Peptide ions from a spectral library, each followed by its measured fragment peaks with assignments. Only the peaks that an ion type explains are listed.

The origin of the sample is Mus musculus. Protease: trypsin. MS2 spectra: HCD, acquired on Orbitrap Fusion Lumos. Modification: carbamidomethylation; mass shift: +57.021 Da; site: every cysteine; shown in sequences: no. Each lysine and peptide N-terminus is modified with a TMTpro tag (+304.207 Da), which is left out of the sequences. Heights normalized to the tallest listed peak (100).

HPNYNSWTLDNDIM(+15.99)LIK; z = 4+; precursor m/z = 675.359
136.076,23 (imm Y)
159.092,19 (imm W)
305.214,43 (whole tag)
327.188,10 (b3++)
414.279,10 (a1)
442.274,58 (b1)
451.320,100 (y1)
465.742,16 (b5++)
500.252,17 (b6-H2O++)
509.258,17 (b6++)
564.404,41 (y2)
643.816,27 (b8-H2O++)
677.488,20 (y3)
760.525,10 (y4-CH4SO)
881.418,28 (b12++)
933.482,11 (y13-NH3++)
Est. probability: 99%

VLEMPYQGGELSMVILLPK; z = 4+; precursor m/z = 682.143
274.689,14 (y2++)
305.214,12 (whole tag)
389.182,13 (PYQ internal)
404.283,14 (b1)
451.320,19 (y1)
517.367,6 (b2)
548.372,100 (y2)
618.414,7 (a3)
632.268,6 (PYQGGE internal)
646.409,51 (b3)
661.455,8 (y3)
777.449,70 (b4)
1037.563,10 (b6)
1165.625,8 (b7)
Est. probability: 99%

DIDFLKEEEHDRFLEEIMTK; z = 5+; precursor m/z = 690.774
110.071,8 (imm H)
120.081,100 (imm F)
305.214,32 (whole tag)
420.241,17 (b1)
451.320,80 (y1)
552.367,76 (y2)
562.352,9 (KE internal)
648.352,27 (b3)
683.408,27 (y3)
735.428,9 (b7++)
795.418,10 (b4)
799.950,12 (b8++)
842.446,19 (b15+++)
885.457,56 (b16+++)
990.509,14 (b11++)
Est. probability: 99%

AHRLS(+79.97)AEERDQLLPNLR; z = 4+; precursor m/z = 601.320
110.071,6 (imm H)
175.119,10 (y1)
305.214,12 (whole tag)
335.209,5 (b3++)
376.252,8 (b1)
426.263,5 (b5-H3PO4++)
499.298,12 (y4)
526.302,4 (b7-H3PO4++)
576.826,100 (parent-H3PO4++++)
577.077,72 (parent-H3PO4++++ iso1)
612.382,4 (y5)
627.351,15 (y10++)
726.390,5 (b10-H3PO4++)
727.391,8 (y12++)
761.901,6 (y13-H3PO4++)
818.443,7 (y14-H3PO4++)
Est. probability: 99%

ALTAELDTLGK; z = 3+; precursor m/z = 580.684
199.071,4 (DT-H2O internal)
201.086,8 (AE internal)
217.081,7 (DT internal)
229.118,5 (LD internal)
305.214,45 (whole tag)
376.251,12 (b1)
451.319,33 (y1)
489.335,17 (b2)
490.330,4 (y2-H2O)
508.341,100 (y2)
572.372,11 (b3-H2O)
590.382,32 (b3)
621.425,20 (y3)
643.408,7 (b4-H2O)
661.419,40 (b4)
722.471,6 (y4)
762.465,5 (a5)
790.461,78 (b5)
819.494,4 (y5-H2O)
903.545,6 (b6)
1018.571,12 (b7)
1101.607,8 (b8-H2O)
Est. probability: 99%